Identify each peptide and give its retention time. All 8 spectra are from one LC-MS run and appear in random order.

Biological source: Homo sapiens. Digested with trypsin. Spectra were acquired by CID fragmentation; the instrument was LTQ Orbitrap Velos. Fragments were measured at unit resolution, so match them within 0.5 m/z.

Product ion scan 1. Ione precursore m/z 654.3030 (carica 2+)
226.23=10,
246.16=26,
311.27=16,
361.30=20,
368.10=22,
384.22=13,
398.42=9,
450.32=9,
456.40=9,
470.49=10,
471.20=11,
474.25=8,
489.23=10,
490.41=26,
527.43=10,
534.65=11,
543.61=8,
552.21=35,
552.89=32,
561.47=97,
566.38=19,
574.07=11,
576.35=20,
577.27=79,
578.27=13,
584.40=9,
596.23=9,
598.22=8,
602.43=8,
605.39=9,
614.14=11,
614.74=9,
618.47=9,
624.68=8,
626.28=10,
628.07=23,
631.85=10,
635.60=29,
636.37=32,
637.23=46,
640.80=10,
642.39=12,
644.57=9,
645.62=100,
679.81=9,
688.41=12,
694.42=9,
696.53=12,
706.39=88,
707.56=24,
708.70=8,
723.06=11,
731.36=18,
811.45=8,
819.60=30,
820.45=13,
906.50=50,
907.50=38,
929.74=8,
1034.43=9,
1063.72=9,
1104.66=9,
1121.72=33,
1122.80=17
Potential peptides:
  SVSQSLESEDAR [firm]
Ion assignments:
361.30 → y3 +DAR
490.41 → y4 +E
577.27 → y5 +S
706.39 → y6 +E
819.60 → y7 +L
906.50 → y8 +S
1034.43 → y9 +Q
1121.72 → y10 +S
561.47 → y10²⁺
489.23 → b5
602.43 → b6 +L
731.36 → b7 +E
688.41 → y6-H2O
384.22 → b4-H2O
471.20 → b5-H2O
584.40 → b6-H2O
246.16 → y2 or a3
645.62 → parent-H2O²⁺
578.27 → y5 isotope
707.56 → y6 isotope
820.45 → y7 isotope
1122.80 → y10 isotope
Elution time: 33.0 minutes

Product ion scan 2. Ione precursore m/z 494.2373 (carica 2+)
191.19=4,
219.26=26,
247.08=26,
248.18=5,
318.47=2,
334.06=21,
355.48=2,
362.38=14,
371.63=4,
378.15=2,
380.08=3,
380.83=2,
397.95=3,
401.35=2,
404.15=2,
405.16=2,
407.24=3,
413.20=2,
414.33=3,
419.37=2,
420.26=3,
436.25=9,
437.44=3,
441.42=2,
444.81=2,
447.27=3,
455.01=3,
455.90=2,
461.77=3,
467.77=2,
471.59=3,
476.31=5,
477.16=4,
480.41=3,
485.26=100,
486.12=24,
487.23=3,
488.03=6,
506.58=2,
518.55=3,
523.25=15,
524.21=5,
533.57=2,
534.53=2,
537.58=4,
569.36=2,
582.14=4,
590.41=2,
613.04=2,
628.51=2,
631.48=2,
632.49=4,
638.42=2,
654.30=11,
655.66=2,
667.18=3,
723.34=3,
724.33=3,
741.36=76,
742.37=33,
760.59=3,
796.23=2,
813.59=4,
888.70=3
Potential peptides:
  VFSMSFNR [firm]
Ion assignments:
436.25 → y3 +FNR
523.25 → y4 +S
654.30 → y5 +M
741.36 → y6 +S
247.08 → b2 +VF
334.06 → b3 +S
723.34 → y6-H2O
362.38 → y6-H2O²⁺
447.27 → b4-H2O
219.26 → a2
485.26 → parent-H2O²⁺
437.44 → y3 isotope
742.37 → y6 isotope
Elution time: 51.1 minutes

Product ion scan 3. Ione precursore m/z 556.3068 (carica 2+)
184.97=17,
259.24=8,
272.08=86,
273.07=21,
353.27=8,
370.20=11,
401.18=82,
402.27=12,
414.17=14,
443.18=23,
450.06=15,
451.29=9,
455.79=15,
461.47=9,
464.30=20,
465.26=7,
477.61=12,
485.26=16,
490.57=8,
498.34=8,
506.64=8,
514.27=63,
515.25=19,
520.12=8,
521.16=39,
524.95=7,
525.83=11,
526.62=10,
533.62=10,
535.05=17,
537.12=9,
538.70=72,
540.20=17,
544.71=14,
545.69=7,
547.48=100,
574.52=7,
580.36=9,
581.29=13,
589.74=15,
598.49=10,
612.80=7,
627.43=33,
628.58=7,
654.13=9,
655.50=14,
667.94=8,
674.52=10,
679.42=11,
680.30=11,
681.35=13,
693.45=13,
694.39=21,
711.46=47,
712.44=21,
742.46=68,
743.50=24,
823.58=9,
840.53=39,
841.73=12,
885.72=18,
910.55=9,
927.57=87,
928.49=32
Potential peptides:
  ALGQDLLEPR [firm]
Ion assignments:
272.08 → y2 +PR
401.18 → y3 +E
514.27 → y4 +L
627.43 → y5 +L
742.46 → y6 +D
927.57 → y8 +GQ
464.30 → y8²⁺
521.16 → y9²⁺ +L
184.97 → b2 +AL
370.20 → b4 +GQ
485.26 → b5 +D
598.49 → b6 +L
711.46 → b7 +L
840.53 → b8 +E
353.27 → b4-NH3
580.36 → b6-H2O
581.29 → b6-NH3
693.45 → b7-H2O
694.39 → b7-NH3
547.48 → parent-H2O²⁺
402.27 → y3 isotope
515.25 → y4 isotope
628.58 → y5 isotope
712.44 → b7 isotope
743.50 → y6 isotope
928.49 → y8 isotope
Elution time: 51.9 minutes

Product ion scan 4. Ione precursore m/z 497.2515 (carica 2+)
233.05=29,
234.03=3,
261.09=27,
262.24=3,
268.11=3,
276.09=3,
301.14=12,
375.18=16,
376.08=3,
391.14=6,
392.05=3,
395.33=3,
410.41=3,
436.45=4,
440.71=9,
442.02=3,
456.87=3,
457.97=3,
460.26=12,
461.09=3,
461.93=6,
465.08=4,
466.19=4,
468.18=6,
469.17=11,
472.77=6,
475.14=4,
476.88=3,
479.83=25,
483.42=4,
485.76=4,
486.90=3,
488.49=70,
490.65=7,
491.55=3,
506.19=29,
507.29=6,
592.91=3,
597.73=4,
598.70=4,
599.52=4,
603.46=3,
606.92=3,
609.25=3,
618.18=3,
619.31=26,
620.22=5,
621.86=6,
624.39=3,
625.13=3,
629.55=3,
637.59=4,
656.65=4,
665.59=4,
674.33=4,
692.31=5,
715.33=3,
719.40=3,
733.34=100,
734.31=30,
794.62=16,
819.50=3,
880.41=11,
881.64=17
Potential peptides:
  IFNIDTDR [firm]
Ion assignments:
391.14 → y3 +TDR
506.19 → y4 +D
619.31 → y5 +I
733.34 → y6 +N
880.41 → y7 +F
440.71 → y7²⁺
261.09 → b2 +IF
375.18 → b3 +N
819.50 → b7
301.14 → y5-H2O²⁺
715.33 → y6-H2O
233.05 → a2
460.26 → a4
488.49 → parent-H2O²⁺
376.08 → b3 isotope
507.29 → y4 isotope
620.22 → y5 isotope
734.31 → y6 isotope
Elution time: 47.3 minutes

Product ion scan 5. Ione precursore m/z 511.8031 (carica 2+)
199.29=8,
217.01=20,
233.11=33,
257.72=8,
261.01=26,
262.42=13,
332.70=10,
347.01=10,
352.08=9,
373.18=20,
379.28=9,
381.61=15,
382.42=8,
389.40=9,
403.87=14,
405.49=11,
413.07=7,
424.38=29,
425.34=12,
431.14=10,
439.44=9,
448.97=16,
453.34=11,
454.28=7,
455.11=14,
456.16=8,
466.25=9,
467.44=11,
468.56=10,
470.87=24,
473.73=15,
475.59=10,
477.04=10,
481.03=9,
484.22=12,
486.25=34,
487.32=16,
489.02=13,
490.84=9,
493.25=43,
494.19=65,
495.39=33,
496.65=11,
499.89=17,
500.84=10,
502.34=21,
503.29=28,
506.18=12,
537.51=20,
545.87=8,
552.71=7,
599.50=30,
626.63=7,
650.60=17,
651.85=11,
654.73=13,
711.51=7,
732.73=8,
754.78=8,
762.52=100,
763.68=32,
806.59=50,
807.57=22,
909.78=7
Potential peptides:
  IFYLIRPT [firm]
Ion assignments:
217.01 → y2 +PT
373.18 → y3 +R
486.25 → y4 +I
599.50 → y5 +L
762.52 → y6 +Y
909.78 → y7 +F
424.38 → b3 +IFY
537.51 → b4 +L
650.60 → b5 +I
806.59 → b6 +R
199.29 → y2-H2O
233.11 → a2
763.68 → y6 isotope
807.57 → b6 isotope
Elution time: 62.1 minutes

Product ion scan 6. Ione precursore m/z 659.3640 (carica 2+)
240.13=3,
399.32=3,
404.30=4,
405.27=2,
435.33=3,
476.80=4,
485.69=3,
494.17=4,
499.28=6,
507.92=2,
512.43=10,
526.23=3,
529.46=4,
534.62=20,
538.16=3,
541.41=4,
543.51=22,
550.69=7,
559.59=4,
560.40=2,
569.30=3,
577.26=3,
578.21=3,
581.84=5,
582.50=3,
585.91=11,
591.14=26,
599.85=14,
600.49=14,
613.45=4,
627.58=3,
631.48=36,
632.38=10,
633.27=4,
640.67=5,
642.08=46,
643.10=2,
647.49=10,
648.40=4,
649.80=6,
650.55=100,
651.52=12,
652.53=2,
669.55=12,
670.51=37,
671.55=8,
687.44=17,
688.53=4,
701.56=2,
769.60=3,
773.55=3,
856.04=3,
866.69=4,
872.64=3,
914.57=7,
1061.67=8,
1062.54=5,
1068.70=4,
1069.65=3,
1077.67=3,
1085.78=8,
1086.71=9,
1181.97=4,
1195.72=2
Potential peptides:
  QKFPSVPVMALT [firm]
Ion assignments:
435.33 → y4
631.48 → y6 +PV
914.57 → y9 +PSV
1061.67 → y10 +F
404.30 → b3 +QKF
687.44 → b6 +PSV
1085.78 → b10
543.51 → b10²⁺
599.85 → b11²⁺ +L
613.45 → y6-H2O
669.55 → b6-H2O
670.51 → b6-NH3
1068.70 → b10-NH3
591.14 → b11-H2O²⁺
534.62 → b10-H2O²⁺ or y5
650.55 → parent-H2O²⁺
632.38 → y6 isotope
671.55 → b6-NH3 isotope
688.53 → b6 isotope
1062.54 → y10 isotope
1069.65 → b10-NH3 isotope
Elution time: 66.9 minutes

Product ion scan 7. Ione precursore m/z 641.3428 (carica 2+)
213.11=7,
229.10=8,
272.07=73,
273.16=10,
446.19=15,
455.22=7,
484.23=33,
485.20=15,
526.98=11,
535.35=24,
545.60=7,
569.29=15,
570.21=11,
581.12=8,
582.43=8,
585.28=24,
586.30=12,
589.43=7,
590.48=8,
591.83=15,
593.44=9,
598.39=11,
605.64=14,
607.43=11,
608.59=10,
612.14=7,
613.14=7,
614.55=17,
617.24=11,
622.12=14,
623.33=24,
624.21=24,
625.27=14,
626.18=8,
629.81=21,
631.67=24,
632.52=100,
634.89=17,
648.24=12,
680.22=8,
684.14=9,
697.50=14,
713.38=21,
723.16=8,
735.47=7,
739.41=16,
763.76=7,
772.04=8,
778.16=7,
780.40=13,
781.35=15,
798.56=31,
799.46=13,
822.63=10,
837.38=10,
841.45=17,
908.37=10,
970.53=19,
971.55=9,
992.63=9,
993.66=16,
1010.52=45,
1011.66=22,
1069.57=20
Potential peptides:
  VLVEQQTPDPR [firm]
Ion assignments:
272.07 → y2 +PR
484.23 → y4 +PD
585.28 → y5 +T
713.38 → y6 +Q
841.45 → y7 +Q
970.53 → y8 +E
1069.57 → y9 +V
535.35 → y9²⁺
591.83 → y10²⁺ +L
213.11 → b2 +VL
569.29 → b5 +VEQ
697.50 → b6 +Q
798.56 → b7 +T
1010.52 → b9 +PD
780.40 → b7-H2O
781.35 → b7-NH3
632.52 → parent-H2O²⁺
586.30 → y5 isotope
799.46 → b7 isotope
971.55 → y8 isotope
1011.66 → b9 isotope
Elution time: 37.4 minutes

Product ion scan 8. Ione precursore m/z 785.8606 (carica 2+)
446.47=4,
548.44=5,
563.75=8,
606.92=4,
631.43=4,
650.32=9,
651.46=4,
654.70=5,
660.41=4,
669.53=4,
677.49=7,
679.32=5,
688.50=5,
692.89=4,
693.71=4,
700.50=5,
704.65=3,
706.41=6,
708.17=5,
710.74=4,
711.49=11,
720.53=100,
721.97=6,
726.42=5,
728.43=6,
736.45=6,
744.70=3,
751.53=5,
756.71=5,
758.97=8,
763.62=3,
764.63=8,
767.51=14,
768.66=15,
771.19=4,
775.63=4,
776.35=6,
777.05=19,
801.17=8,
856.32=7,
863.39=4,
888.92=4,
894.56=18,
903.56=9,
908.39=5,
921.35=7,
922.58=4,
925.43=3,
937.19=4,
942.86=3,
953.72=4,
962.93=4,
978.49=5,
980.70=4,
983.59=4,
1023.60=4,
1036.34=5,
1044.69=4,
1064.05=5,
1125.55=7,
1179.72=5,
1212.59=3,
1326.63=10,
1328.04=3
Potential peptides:
  IM[Oxidation]SSLEDEGFSNLL [firm]
Ion assignments:
446.47 → y4
650.32 → y6 +GF
894.56 → y8 +DE
1023.60 → y9 +E
548.44 → b5
677.49 → b6 +E
921.35 → b8 +DE
978.49 → b9 +G
1125.55 → b10 +F
1212.59 → b11 +S
1326.63 → b12 +N
903.56 → b8-H2O
720.53 → y13-H2O²⁺ or b13²⁺
777.05 → parent-H2O²⁺
651.46 → y6 isotope
Elution time: 70.4 minutes